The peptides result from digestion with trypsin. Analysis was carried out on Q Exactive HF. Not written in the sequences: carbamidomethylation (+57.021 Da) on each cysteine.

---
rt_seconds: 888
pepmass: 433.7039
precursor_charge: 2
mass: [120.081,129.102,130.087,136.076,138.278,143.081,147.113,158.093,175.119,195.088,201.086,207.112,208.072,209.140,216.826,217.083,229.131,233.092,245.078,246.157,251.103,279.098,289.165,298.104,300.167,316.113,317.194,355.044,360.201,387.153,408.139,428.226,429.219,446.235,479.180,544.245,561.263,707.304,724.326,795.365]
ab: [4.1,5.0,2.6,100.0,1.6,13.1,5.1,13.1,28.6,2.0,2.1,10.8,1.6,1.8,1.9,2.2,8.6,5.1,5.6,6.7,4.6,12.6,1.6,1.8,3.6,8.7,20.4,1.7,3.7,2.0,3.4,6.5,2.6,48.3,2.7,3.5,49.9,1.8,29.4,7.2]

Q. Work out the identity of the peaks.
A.
- y_1, 175.119
- y_2, 246.157
- y_3, 317.194
- y_4, 446.235
- y_5, 561.263
- y_6, 724.326
- y_7, 795.365
- b_2, 143.081
- y_1-17, 158.093
- y_2-17, 229.131
- y_3-17, 300.167
- y_4-18, 428.226
- y_6-17, 707.304
- internal EA, 201.086
- internal DE-28, 217.083
- internal DE, 245.078
- internal YD-28, 251.103
- internal YD, 279.098
- internal DEA-18, 298.104
- internal DEA, 316.113
- internal DEAA, 387.153
- internal YDE, 408.139
- internal AYDE, 479.180
- immonium Y, 136.076

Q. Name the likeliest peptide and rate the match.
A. AAYDEAAR - confident, 99%

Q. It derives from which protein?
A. Major outer membrane lipoprotein Lpp (lpp, B4EWN9, Proteus mirabilis), residues 58 to 65.

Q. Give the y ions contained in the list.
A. y1, y2, y3, y4, y5, y6 and y7.